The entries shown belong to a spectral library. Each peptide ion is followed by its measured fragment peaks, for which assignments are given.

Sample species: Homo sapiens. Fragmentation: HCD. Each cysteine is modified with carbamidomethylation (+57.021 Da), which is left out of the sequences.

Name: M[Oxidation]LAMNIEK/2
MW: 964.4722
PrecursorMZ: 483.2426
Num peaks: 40
120.081 10
124.112 4
129.102 22 y1-H2O+
130.087 14 y1-NH3+
136.076 8
141.102 5
147.113 20 y1+
157.134 3
169.134 39
175.119 3
197.129 8 b2-CH4SO+
200.139 3
233.132 100 a2+
240.135 12
243.133 3 internal IE
246.090 3 internal MN
258.145 17 y2-H2O+
261.127 34 b2+
268.165 4 b3-CH4SO+
276.156 11 y2+
278.150 11
317.128 4 internal AMN
332.164 16 b3+
338.180 3
389.239 5 y3+
430.214 4 internal LAMN
439.231 4
451.246 10 precursor-CH4SO++
464.810 7
468.191 4
486.255 4 y4-NH3+
503.287 14 y4+
634.323 34 y5+
705.360 88 y6+
782.370 3
818.445 8 y7+
819.459 3
828.434 21
829.422 9
846.230 3
Match probability: 0.99